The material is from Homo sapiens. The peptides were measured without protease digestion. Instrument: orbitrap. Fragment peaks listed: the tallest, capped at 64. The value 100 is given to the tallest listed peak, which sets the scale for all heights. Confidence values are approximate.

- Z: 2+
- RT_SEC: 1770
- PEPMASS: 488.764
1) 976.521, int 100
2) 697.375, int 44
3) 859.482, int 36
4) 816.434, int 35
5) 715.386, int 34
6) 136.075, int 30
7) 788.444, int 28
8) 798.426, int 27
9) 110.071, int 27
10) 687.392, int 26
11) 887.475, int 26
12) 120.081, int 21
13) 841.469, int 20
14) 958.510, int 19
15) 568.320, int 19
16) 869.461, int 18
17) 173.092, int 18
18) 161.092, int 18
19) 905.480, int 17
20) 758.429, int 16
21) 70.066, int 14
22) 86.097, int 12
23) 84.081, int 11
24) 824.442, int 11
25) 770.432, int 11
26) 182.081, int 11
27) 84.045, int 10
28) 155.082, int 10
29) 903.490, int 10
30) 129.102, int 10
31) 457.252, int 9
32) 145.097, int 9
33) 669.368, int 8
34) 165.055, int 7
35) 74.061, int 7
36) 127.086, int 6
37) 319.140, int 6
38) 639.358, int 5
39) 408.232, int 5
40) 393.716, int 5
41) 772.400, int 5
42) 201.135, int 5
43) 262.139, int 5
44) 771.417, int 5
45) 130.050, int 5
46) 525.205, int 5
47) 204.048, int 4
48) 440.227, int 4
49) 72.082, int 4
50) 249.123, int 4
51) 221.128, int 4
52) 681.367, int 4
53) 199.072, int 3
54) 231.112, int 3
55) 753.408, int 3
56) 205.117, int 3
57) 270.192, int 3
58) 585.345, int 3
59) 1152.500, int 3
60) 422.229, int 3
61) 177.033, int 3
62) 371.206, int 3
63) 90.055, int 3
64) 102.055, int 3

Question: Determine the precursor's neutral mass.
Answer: From (m/z − 1.00728) × 2 we get 975.513 Da.

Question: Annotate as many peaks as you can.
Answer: p = 976.521; b6-H2O = 697.375; a8 = 859.482; b7 = 816.434; b6 = 715.386; a7 = 788.444; b7-H2O = 798.426; a6 = 687.392; b8 = 887.475; imm(F) = 120.081; b5 = 568.320; b8-H2O = 869.461; y2 = 161.092; imm(P) = 70.066; imm(K-NH3) = 84.081; imm(E-H2O) = 84.045; b2 = 155.082; imm(T) = 74.061; a2 = 127.086; y3 = 262.139; b4 = 440.227; y1 = 90.055; imm(E) = 102.055

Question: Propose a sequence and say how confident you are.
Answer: GPREKFTAA - 0.99

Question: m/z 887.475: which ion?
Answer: m/z 887.475 is due to b8, that is, the first 8 residues (GPREKFTA), charge 1+.

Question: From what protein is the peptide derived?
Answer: Intraflagellar transport protein 52 homolog (IFT52, Q9Y366), residues 60 to 68.

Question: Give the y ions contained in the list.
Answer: y1, y2 and y3.

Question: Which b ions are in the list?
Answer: b2, b4, b5, b6, b7 and b8.